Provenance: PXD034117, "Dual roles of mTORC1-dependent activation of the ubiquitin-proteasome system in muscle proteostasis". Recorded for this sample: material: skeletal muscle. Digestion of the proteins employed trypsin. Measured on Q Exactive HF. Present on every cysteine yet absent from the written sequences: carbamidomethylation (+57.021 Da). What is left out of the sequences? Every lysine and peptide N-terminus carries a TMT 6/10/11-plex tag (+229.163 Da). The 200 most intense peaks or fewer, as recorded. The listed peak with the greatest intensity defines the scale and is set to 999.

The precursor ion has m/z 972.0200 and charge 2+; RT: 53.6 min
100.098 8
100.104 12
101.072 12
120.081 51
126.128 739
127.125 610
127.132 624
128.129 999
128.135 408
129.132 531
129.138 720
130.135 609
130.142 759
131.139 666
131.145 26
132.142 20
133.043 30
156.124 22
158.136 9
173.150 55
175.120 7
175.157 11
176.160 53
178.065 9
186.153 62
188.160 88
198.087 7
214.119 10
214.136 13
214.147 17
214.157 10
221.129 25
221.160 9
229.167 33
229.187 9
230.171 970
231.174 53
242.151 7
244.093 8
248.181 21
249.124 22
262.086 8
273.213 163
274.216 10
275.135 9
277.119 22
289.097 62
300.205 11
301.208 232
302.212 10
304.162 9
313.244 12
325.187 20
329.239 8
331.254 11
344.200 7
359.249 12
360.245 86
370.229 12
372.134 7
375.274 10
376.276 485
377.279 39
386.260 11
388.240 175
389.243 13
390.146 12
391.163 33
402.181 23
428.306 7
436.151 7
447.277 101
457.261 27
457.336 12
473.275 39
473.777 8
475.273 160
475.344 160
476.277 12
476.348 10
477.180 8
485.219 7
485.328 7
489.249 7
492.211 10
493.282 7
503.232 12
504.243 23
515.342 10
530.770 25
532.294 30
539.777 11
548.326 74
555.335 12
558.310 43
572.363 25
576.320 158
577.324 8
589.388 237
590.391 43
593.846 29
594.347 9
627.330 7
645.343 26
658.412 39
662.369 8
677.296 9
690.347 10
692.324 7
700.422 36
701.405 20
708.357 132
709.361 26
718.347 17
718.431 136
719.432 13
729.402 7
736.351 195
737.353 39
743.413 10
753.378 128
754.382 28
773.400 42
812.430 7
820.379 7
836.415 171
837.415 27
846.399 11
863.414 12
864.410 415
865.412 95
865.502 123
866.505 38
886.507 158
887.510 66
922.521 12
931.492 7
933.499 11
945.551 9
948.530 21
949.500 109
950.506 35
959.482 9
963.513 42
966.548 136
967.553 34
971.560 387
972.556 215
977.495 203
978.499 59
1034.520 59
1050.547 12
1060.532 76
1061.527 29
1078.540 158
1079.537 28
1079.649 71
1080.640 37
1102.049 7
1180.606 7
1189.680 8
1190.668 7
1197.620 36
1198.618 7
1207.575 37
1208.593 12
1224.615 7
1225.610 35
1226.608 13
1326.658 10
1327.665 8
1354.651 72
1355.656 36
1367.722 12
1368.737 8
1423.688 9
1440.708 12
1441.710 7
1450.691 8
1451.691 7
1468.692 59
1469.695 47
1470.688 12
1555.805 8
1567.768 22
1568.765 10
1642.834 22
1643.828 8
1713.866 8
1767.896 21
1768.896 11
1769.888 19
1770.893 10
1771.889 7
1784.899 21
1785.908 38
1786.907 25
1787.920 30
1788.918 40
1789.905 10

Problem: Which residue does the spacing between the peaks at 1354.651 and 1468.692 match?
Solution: The two peaks differ by 114.041; this matches asparagine (N), residue mass 114.043.

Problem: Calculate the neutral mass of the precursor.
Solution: Computed: 1942.025 Da. Method: (m/z − 1.00728) × 2.

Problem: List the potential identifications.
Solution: ASSTCQLTFENVK 99%

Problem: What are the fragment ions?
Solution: 376.276 -> y1 | 475.344 -> y2 | 589.388 -> y3 | 718.431 -> y4 | 865.502 -> y5 | 966.548 -> y6 | 1367.722 -> y9 | 1555.805 -> y11 | 1642.834 -> y12 | 301.208 -> b1 | 388.240 -> b2 | 475.273 -> b3 | 576.320 -> b4 | 736.351 -> b5 | 864.410 -> b6 | 977.495 -> b7 | 1078.540 -> b8 | 1225.610 -> b9 | 1354.651 -> b10 | 1468.692 -> b11 | 1567.768 -> b12 | 359.249 -> y1-NH3 | 457.336 -> y2-H2O | 572.363 -> y3-NH3 | 700.422 -> y4-H2O | 701.405 -> y4-NH3 | 948.530 -> y6-H2O | 1189.680 -> y8-H2O | 1190.668 -> y8-NH3 | 370.229 -> b2-H2O | 457.261 -> b3-H2O | 558.310 -> b4-H2O | 718.347 -> b5-H2O | 846.399 -> b6-H2O | 959.482 -> b7-H2O | 1060.532 -> b8-H2O | 1208.593 -> b9-NH3 | 1450.691 -> b11-H2O | 273.213 -> a1 | 360.245 -> a2 | 447.277 -> a3 | 548.326 -> a4 | 708.357 -> a5 | 836.415 -> a6 | 949.500 -> a7 | 1050.547 -> a8 | 1197.620 -> a9 | 1326.658 -> a10 | 1440.708 -> a11 | 963.513 -> parent-NH3²⁺ | 214.119 -> internal NV | 214.157 -> internal QL-CO | 221.129 -> internal TF-CO | 242.151 -> internal QL | 244.093 -> internal EN | 249.124 -> internal TF | 262.086 -> internal TC | 277.119 -> internal FE | 289.097 -> internal CQ | 372.134 -> internal TCQ-H2O | 390.146 -> internal TCQ | 391.163 -> internal FEN | 402.181 -> internal CQL | 436.151 -> internal SSTC | 477.180 -> internal STCQ | 492.211 -> internal TFEN | 503.232 -> internal TCQL | 101.072 -> imm Q | 120.081 -> imm F | 133.043 -> imm C(cam) | 230.171 -> whole tag | 126.128 -> tag reporter | 127.125 -> tag reporter | 127.132 -> tag reporter | 128.129 -> tag reporter | 128.135 -> tag reporter | 129.132 -> tag reporter | 129.138 -> tag reporter | 130.135 -> tag reporter | 130.142 -> tag reporter | 131.139 -> tag reporter | 131.145 -> tag reporter | 132.142 -> tag reporter M+1 | 231.174 -> whole tag M+1 | 274.216 -> a1 M+1 | 302.212 -> b1 M+1 | 377.279 -> y1 M+1 | 389.243 -> b2 M+1 | 476.277 -> b3 M+1 | 476.348 -> y2 M+1 | 577.324 -> b4 M+1 | 590.391 -> y3 M+1 | 709.361 -> a5 M+1 | 719.432 -> y4 M+1 | 737.353 -> b5 M+1 | 837.415 -> a6 M+1 | 865.412 -> b6 M+1 | 866.505 -> y5 M+1 | 950.506 -> a7 M+1 | 967.553 -> y6 M+1 | 978.499 -> b7 M+1 | 1061.527 -> b8-H2O M+1 | 1079.537 -> b8 M+1 | 1198.618 -> a9 M+1 | 1226.608 -> b9 M+1 | 1327.665 -> a10 M+1 | 1355.656 -> b10 M+1 | 1368.737 -> y9 M+1 | 1441.710 -> a11 M+1 | 1451.691 -> b11-H2O M+1 | 1469.695 -> b11 M+1 | 1470.688 -> b11 M+2 | 1568.765 -> b12 M+1 | 1643.828 -> y12 M+1

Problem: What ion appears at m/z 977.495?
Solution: m/z 977.495 = b7; the first 7 residues (ASSTCQL), charge 1+.

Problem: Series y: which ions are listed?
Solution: y1, y2, y3, y4, y5, y6, y9, y11 and y12.